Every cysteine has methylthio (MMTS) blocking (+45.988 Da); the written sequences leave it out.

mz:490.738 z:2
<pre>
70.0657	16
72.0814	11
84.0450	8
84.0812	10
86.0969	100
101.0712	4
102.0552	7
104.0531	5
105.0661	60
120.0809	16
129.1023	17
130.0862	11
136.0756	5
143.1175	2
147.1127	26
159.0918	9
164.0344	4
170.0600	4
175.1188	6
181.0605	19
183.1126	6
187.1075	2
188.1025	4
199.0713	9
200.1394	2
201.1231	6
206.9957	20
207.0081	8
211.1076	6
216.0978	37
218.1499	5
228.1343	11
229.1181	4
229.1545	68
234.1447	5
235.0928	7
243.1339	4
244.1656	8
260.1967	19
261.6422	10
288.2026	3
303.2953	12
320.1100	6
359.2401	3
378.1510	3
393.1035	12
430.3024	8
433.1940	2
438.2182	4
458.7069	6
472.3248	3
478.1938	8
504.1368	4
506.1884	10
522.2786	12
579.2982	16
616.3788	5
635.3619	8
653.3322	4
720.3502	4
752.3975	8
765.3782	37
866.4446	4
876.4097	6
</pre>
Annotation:
84.0450	Q-17 immonium
84.0812	K-17 immonium
86.0969	L/I immonium
101.0712	Q immonium
129.1023	y1-18
130.0862	y1-17
147.1127	y1
159.0918	W immonium
188.1025	a2
199.0713	b2-17
216.0978	b2
260.1967	y2
320.1100	CGI internal
393.1035	WCG internal
430.3024	y4
433.1940	CGII internal
506.1884	WCGI internal
579.2982	y5
765.3782	y6
876.4097	y7-17
Matches:
1) SQWCGIIK, probability 0.99
Modifications: only the fixed ones; Formula: C43H69N11O11S2; Backbone bonds with an ion: 5 of 7; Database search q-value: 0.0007; Source protein: LINE-1 type transposase domain-containing protein 1 (L1td1, Q587J6); Precursor neutral mass: 979.461 Da; Order taken from the database: S1-Q2, G5-I6

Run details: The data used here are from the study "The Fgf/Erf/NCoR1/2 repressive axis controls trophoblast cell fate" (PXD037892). Organism(s): Mus musculus. Proteolysis was carried out with trypsin. Fragmentation method: HCD.